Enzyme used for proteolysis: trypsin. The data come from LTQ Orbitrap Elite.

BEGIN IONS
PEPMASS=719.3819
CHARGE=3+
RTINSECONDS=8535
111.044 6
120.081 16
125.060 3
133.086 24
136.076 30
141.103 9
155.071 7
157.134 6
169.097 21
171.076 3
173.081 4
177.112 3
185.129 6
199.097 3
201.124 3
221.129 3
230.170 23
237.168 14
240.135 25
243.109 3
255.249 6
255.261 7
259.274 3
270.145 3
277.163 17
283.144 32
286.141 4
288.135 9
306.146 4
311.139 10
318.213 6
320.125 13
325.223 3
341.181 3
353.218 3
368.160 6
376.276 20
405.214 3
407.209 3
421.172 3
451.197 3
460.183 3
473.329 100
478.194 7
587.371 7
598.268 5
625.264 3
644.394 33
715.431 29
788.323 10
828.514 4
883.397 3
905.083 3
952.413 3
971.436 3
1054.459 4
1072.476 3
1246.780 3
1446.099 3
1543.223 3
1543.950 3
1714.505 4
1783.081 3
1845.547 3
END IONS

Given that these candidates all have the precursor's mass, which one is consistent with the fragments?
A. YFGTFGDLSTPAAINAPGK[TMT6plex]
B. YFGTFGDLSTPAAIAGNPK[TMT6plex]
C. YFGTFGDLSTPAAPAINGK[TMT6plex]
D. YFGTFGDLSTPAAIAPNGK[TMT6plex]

B, sequence YFGTFGDLSTPAAIAGNPK[TMT6plex]. Totals of matched b and y ions: 6 for A, 10 for B, 5 for C and 7 for D.

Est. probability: 99%
What each peak is: 473.329 = y2 | 644.394 = y4 | 283.144 = a2 | 136.076 = imm. Y | 715.431 = y5 | 240.135 = PAA internal | 230.170 = whole tag | 169.097 = PA internal | 376.276 = y1 | 120.081 = imm. F | 237.168 = y2²⁺ | 320.125 = FGD internal | 311.139 = b2 | 788.323 = b7 | 141.103 = PA-CO internal | 288.135 = FGT-H2O internal | 587.371 = y3 | 157.134 = AI-CO internal | 185.129 = AI internal | 368.160 = b3 | 598.268 = b5-H2O | 286.141 = GDL internal | 306.146 = FGT internal | 828.514 = y6 | 201.124 = LS internal | 341.181 = TPAA internal | 451.197 = b4-H2O | 421.172 = TFGD internal | 270.145 = TPA internal | 353.218 = PAAI internal | 243.109 = AGN internal | 883.397 = b8-H2O